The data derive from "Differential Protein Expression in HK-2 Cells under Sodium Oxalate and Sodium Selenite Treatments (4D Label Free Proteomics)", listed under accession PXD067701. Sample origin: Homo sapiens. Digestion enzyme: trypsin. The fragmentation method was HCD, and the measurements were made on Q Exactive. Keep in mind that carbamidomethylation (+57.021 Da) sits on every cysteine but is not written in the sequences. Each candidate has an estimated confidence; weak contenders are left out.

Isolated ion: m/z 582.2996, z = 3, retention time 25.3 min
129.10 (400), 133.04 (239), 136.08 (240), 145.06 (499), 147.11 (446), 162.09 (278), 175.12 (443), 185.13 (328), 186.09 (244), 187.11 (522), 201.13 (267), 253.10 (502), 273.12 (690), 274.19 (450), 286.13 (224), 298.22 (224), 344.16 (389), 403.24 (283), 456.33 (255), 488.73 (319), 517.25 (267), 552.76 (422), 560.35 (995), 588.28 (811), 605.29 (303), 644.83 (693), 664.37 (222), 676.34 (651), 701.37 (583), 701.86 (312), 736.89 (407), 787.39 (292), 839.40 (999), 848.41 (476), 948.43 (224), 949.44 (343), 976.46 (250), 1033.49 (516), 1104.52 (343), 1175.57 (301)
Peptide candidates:
1. SGQALLAAGHYASDEVR (secure, 99%)
Bond coverage: 14 of 16
Source protein: Spectrin alpha chain, non-erythrocytic 1 (SPTAN1, Q13813)
Protein positions: 423-439
Organism: Homo sapiens
Observed mass: 1743.877 Da
Residues the ladder does not order: S1-G2, S13-D14
Assigned peaks:
136.08	imm(Y)
145.06	b2
175.12	y1
185.13	AL internal
186.09	GQ internal
273.12	b3
274.19	y2
298.22	ALL internal
344.16	b4
403.24	y3
488.73	y8 2+
517.25	y9 2+
552.76	y10 2+
588.28	y11 2+
605.29	y5
644.83	y12 2+
676.34	y6
701.37	y13 2+
736.89	y14 2+
839.40	y7
976.46	y8
1033.49	y9
1104.52	y10
1175.57	y11